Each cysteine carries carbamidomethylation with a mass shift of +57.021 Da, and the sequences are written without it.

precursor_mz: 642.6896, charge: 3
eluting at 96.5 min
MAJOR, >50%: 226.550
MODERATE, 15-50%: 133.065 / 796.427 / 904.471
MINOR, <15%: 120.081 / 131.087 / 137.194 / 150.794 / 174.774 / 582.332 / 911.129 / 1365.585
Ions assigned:
- b(6), 582.332
- b(8), 796.427
- y(8), 904.471
Peptide matches:
1) KDVPAAVDIISDILQNSK: weak, 60%
Observed mass: 1925.047 Da

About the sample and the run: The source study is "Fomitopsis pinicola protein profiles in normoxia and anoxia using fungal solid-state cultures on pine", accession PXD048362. Species of origin: Fomitopsis pinicola. Protease for the digest: trypsin. What were the spectra measured on? Orbitrap Exploris 480.